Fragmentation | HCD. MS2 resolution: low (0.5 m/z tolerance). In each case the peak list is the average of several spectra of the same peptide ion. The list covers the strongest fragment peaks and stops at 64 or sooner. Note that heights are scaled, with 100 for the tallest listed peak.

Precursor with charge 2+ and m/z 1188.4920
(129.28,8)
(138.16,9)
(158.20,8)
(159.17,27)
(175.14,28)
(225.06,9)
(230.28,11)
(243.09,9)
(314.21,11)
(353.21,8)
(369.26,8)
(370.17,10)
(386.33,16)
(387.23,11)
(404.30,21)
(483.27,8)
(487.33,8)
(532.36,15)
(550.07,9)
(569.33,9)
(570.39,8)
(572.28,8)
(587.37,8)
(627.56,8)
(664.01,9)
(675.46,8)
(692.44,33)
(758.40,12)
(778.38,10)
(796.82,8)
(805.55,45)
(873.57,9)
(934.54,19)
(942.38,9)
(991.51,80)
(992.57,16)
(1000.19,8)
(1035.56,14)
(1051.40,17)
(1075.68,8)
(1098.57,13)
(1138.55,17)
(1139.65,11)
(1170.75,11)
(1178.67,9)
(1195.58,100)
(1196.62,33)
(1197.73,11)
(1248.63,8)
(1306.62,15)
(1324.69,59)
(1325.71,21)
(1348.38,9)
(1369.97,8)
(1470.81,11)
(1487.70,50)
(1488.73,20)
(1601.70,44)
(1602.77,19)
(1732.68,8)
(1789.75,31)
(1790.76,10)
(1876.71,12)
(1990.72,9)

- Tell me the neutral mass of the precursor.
  2374.969 Da, found by subtracting 1.00728 from the m/z and multiplying the difference by 2.

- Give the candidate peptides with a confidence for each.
  WAQNSGMNYEGFGELC[+57.0215]QNDR (confident, 99%)

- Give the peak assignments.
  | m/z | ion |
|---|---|
| 175.14 | y1 |
| 404.30 | y3 |
| 532.36 | y4 |
| 692.44 | y5 |
| 805.55 | y6 |
| 934.54 | y7 |
| 991.51 | y8 |
| 1138.55 | y9 |
| 1195.58 | y10 |
| 1324.69 | y11 |
| 1487.70 | y12 |
| 1601.70 | y13 |
| 1732.68 | y14 |
| 1789.75 | y15 |
| 1876.71 | y16 |
| 386.33 | b3 |
| 587.37 | b5 |
| 158.20 | y1-NH3 |
| 675.46 | y5-NH3 |
| 1178.67 | y10-NH3 |
| 1306.62 | y11-H2O |
| 369.26 | b3-NH3 |
| 483.27 | b4-NH3 |
| 569.33 | b5-H2O |
| 758.40 | b7-NH3 |
| 1035.56 | b9-NH3 |
| 230.28 | a2 |
| 992.57 | y8 M+1 |
| 1139.65 | y9 M+1 |
| 1196.62 | y10 M+1 |
| 1325.71 | y11 M+1 |
| 1488.73 | y12 M+1 |
| 1602.77 | y13 M+1 |
| 1790.76 | y15 M+1 |

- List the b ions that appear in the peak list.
  b3 and b5.

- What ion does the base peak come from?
  The ion observed at m/z 1195.58 is y10. It represents the last 10 residues (GFGELCQNDR), charge 1+.

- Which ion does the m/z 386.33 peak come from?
  The ion b3 gives the peak at m/z 386.33; it corresponds to the first 3 residues (WAQ), charge 1+.